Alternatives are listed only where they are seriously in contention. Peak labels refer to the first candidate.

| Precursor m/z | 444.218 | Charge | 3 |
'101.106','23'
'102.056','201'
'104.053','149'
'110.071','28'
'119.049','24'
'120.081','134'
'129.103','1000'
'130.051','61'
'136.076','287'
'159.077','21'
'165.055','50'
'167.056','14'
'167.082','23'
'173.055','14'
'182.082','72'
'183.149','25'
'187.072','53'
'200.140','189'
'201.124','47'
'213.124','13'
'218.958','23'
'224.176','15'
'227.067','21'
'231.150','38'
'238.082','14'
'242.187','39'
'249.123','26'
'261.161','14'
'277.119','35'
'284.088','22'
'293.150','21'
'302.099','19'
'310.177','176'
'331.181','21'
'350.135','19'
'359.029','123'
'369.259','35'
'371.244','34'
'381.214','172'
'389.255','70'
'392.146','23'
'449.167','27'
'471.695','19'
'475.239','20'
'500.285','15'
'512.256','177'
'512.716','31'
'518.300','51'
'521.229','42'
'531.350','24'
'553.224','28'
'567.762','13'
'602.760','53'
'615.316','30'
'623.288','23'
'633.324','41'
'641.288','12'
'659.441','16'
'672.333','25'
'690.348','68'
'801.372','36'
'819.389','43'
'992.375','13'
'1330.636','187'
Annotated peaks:
- 182.082: y1 +Y
- 310.177: y2 +K
- 381.214: y3 +A
- 512.256: y4 +M
- 641.288: y5 +E
- 471.695: y8++ +EDG
- 242.187: b2 +KL
- 389.255: b3 +F
- 518.300: b4 +E
- 633.324: b5 +D
- 690.348: b6 +G
- 819.389: b7 +E
- 293.150: y2-NH3
- 623.288: y5-H2O
- 224.176: b2-H2O
- 371.244: b3-H2O
- 500.285: b4-H2O
- 615.316: b5-H2O
- 672.333: b6-H2O
- 801.372: b7-H2O
- 101.106: a1
- 1330.636: prec
- 284.088: int EDG-H2O
- 302.099: int EDG
- 331.181: int MAK
- 392.146: int FED
- 449.167: int FEDG
- 102.056: Imm-E
- 104.053: Imm-M
- 120.081: Imm-F
- 136.076: Imm-Y
Peptide: KLFEDGEMAKY (very high)
Molecular formula: C60H91N13O19S; Explained intensity: 51%; From protein: Diacylglycerol kinase alpha (DGKA, P23743); Position in protein: 32-42

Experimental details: The specimen is from Homo sapiens. No protease step here; the peptides were measured undigested. Spectra from orbitrap.